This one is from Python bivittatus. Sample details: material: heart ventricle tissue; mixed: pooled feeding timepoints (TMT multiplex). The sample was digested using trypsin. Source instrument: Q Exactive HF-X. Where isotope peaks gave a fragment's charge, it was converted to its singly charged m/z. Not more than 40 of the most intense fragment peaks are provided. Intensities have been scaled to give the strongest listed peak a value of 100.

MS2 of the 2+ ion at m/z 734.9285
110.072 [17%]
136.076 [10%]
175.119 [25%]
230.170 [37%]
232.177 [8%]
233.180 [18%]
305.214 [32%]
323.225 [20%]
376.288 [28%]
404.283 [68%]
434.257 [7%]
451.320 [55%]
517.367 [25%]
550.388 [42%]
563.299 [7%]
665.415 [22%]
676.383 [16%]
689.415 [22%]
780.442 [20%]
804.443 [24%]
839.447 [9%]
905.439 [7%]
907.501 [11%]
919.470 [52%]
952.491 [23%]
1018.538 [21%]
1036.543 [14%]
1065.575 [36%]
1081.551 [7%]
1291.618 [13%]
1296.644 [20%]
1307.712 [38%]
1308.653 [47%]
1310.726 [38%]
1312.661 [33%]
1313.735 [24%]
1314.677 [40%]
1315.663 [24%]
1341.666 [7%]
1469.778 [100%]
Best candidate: (tmtpro)-VLGDDDVK(tmtpro) (prob. 99%)
Molecular formula: C52[13C]14H111N11[15N]4O21; Monoisotopic mass: 1467.8430 Da; Mass error: -0.4 ppm; Bonds covered: 6 of 7; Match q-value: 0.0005; Protein match: Lathosterol oxidase (SC5D, A0A9F2RFJ9); Residues: 281-288; Taxon: Python bivittatus; Residues whose order the peaks leave open: G3-D4
Identified fragments:
305.21 tag ion
376.29 a1
404.28 b1
451.32 y1
517.37 b2
550.39 y2
665.42 y3
689.42 b4
780.44 y4
804.44 b5
919.47 b6
952.49 y6
1018.54 b7
1065.58 y7